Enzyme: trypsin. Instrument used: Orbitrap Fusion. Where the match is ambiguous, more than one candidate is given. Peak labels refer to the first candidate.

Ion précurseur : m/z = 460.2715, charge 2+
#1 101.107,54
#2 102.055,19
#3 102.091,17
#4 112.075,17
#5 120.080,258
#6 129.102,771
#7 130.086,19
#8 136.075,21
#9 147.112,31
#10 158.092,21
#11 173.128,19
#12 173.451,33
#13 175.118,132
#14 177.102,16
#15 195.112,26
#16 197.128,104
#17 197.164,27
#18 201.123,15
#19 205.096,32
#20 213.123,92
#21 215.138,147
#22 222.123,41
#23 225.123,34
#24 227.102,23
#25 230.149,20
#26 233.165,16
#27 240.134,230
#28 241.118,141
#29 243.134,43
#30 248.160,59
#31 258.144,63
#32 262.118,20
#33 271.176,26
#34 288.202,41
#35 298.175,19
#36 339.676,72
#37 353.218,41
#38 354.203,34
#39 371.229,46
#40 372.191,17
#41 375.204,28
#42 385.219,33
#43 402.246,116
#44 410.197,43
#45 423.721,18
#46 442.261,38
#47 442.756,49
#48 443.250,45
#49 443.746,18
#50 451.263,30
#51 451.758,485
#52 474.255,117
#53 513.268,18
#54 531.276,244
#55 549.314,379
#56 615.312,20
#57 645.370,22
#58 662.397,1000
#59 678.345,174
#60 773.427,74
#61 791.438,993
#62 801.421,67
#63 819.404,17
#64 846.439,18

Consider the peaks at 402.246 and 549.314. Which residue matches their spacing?
It works out to 147.068, which fits phenylalanine (F) (residue mass 147.068).

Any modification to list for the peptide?
Negative.

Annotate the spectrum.
a1 101.107, Imm-E 102.055, Imm-F 120.080, y1-17 158.092, y1 175.118, internal EL-28 215.138, internal EL-18 225.123, a2 230.149, b2-18 240.134, b2-17 241.118, internal EL 243.134, b2 258.144, internal FN 262.118, y2-17 271.176, y2 288.202, b3-18 353.218, b3-17 354.203, b3 371.229, internal LFN 375.204, y3-17 385.219, y3 402.246, p-18(2+) 451.263, p-17(2+) 451.758, y4 549.314, b5-17 615.312, y5-17 645.370, y5 662.397, y6-18 773.427, y6 791.438

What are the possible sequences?
* KELFNLR, 99%

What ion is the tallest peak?
The peak at m/z 662.397 is the ion y5, which here means the last 5 residues (LFNLR), charge 1+.

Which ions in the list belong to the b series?
b2 and b3.

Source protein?
Large ribosomal subunit protein uL29 (rpmC, A0A3E2V8C9, Enterocloster citroniae), residues 27 to 33 (shared; other genes: 2).

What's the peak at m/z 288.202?
At m/z 288.202 the ion is y2, which denotes the last 2 residues (LR), charge 1+.